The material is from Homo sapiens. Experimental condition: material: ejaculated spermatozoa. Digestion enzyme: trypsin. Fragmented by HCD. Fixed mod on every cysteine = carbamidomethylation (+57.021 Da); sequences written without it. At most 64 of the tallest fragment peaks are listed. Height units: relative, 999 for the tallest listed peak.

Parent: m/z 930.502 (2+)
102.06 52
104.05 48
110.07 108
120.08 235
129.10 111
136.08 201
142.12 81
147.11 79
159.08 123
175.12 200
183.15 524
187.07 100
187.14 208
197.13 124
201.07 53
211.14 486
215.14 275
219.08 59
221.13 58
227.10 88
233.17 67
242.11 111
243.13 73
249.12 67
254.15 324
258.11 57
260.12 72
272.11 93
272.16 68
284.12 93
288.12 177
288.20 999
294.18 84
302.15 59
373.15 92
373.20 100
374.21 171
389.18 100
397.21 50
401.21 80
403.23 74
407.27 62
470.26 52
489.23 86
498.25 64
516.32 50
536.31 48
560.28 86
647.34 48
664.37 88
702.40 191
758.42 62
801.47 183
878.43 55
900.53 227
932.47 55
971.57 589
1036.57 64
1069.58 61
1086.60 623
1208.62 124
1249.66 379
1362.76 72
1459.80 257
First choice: LTGEPLYN[+0.9840]AVVWLDLR
Match probability: 0.50
Other contenders: ITGEPLYN[+0.9840]AVVWLDLR, probability 0.50
I/L variants: identical fragment masses.
Neutral mass: 1858.989 Da
Peak labels, taking the likeliest candidate:
175.12 y1
288.20 y2
403.23 y3
516.32 y4
702.40 y5
801.47 y6
900.53 y7
971.57 y8
1086.60 y9
1249.66 y10
1362.76 y11
1459.80 y12
215.14 b2
272.16 b3
401.21 b4
498.25 b5
1069.58 y9-NH3
197.13 b2-H2O
254.15 b3-H2O
187.14 a2
470.26 a5
159.08 int. TG
183.15 int. PL-CO
187.07 int. GE
211.14 int. PL
227.10 int. EP
284.12 int. GEP
288.12 int. TGE
374.21 int. PLY
397.21 int. GEPL
489.23 int. PLYN[+0.9840]
560.28 int. PLYN[+0.9840]A
102.06 imm(E)
136.08 imm(Y)